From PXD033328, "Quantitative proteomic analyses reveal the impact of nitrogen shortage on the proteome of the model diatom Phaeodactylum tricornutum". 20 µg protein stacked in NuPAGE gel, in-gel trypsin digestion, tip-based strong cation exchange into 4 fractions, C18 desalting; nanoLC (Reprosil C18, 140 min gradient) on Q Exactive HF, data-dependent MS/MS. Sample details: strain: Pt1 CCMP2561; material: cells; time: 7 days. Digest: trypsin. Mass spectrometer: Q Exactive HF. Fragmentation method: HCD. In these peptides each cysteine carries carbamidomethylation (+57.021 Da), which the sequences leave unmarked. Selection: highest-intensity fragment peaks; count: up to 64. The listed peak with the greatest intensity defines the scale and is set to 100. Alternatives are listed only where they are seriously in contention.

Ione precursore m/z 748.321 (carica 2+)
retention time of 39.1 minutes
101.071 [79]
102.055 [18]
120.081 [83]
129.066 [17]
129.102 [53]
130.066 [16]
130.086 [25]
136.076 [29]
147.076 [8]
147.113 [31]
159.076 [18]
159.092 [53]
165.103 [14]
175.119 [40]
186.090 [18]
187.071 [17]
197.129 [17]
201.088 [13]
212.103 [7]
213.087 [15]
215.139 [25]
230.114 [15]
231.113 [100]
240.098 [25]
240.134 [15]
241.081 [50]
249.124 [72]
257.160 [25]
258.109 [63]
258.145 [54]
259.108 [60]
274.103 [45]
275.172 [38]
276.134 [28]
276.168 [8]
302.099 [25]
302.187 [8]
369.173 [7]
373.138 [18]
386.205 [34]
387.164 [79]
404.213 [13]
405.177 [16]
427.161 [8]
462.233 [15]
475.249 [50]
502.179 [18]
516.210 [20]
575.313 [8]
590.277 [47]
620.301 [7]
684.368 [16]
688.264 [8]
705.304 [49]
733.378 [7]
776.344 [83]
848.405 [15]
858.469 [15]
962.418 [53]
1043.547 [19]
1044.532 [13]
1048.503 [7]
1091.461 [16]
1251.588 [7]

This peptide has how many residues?
Residue count: 12.

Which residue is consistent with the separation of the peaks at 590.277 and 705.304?
Measured gap 115.027 versus residue mass 115.027: a match to aspartate (D).

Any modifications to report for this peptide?
No, there is none to report.

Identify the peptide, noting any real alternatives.
EFQEWADDAEQK
Reliability: good, 95%
Competing matches: none in contention

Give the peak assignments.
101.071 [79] Q immonium
102.055 [18] a1+
120.081 [83] F immonium
129.066 [17] unknown
129.102 [53] y1-H2O+
130.066 [16] unknown
130.086 [25] y1-NH3+
136.076 [29] unknown
147.076 [8] unknown
147.113 [31] y1+
159.076 [18] internal-AD-CO
159.092 [53] W immonium
165.103 [14] unknown
175.119 [40] unknown
186.090 [18] unknown
187.071 [17] internal-AD
197.129 [17] unknown
201.088 [13] internal-AE
212.103 [7] unknown
213.087 [15] unknown
215.139 [25] unknown
230.114 [15] internal-QE-CO
231.113 [100] unknown
240.098 [25] internal-QE-H2O
240.134 [15] unknown
241.081 [50] unknown
249.124 [72] a2+
257.160 [25] y2-H2O+
258.109 [63] internal-QE
258.145 [54] y2-NH3+
259.108 [60] b2-H2O+
274.103 [45] unknown
275.172 [38] y2+
276.134 [28] internal-FQ
276.168 [8] unknown
302.099 [25] internal-ADD
302.187 [8] unknown
369.173 [7] unknown
373.138 [18] internal-ADDA
386.205 [34] y3-H2O+
387.164 [79] b3-H2O+
404.213 [13] y3+
405.177 [16] b3+
427.161 [8] unknown
462.233 [15] unknown
475.249 [50] y4+
502.179 [18] unknown
516.210 [20] b4-H2O+
575.313 [8] unknown
590.277 [47] y5+
620.301 [7] unknown
684.368 [16] unknown
688.264 [8] unknown
705.304 [49] y6+
733.378 [7] unknown
776.344 [83] y7+
848.405 [15] unknown
858.469 [15] unknown
962.418 [53] y8+
1043.547 [19] unknown
1044.532 [13] unknown
1048.503 [7] unknown
1091.461 [16] y9+
1251.588 [7] unknown

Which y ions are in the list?
y1, y2, y3, y4, y5, y6, y7, y8 and y9.

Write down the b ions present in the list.
b3.

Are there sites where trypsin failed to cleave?
No.